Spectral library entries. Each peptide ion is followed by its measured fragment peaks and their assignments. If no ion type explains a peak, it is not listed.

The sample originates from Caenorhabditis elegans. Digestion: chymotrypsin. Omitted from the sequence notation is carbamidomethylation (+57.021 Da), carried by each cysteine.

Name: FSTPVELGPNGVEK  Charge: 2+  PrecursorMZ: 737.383
1221.651 102 y12-H2O
1138.612 770 y11
1041.559 303 y10
942.491 801 y9
924.481 175 y9-H2O
813.449 554 y8
700.365 999 y7
683.339 93 y7-NH3
643.343 385 y6
626.316 99 y6-NH3
439.256 117 internal-PVEL
432.247 299 y4
427.220 102 internal-TPVE
326.172 525 internal-PVE
318.145 214 b3-H2O
276.156 174 y2
269.125 79 internal-GPN
258.146 136 y2-H2O
235.108 115 b2
229.119 118 internal-VE
217.098 460 b2-H2O
207.113 127 a2
201.124 247 internal-VE-CO
199.108 89 internal-TP
197.129 442 internal-PV
169.134 582 internal-PV-CO
147.113 96 y1
129.102 159 y1-H2O
Confidence: 99%

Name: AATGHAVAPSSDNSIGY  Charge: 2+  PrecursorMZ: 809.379
1266.572 201 b14
1248.562 311 b14-H2O
1179.542 47 b13
1065.497 134 b12
950.471 58 b11
932.459 42 b11-H2O
863.438 64 b10
845.427 70 b10-H2O
679.353 999 b8
661.343 94 b8-H2O
651.359 91 a8
608.316 615 b7
590.306 68 b7-H2O
588.227 103 internal-PSSDNS
580.322 111 a7
509.248 422 b6
501.195 91 internal-PSSDN
491.237 51 b6-H2O
481.253 137 a6
438.210 175 b5
410.215 87 a5
404.142 54 internal-SSDN
367.173 63 internal-ATGH
317.110 53 internal-SDN
299.099 55 internal-SDN-H2O
239.103 105 y2
202.083 65 internal-NS
201.124 43 internal-SI
184.072 52 internal-NS-H2O
182.081 119 y1
173.129 65 internal-SI-CO
Confidence: 99%

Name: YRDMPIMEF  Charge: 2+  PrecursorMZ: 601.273
1036.461 270 b8
1008.467 350 a8
907.419 512 b7
879.424 678 a7
776.378 891 b6
748.383 999 a6
663.295 94 b5
646.268 62 b5-NH3
566.241 550 b4
549.214 76 b4-NH3
538.246 107 a4
435.200 240 b3
418.173 91 b3-NH3
332.151 114 b5^2+
303.146 73 b2-NH3
295.130 48 y2
277.119 686 y2-H2O
261.091 219 internal-ME
233.096 174 internal-ME-CO
211.144 116 internal-PI
183.149 147 internal-PI-CO
166.086 595 y1
136.076 54 immonium Y
120.081 342 immonium F
Confidence: 99%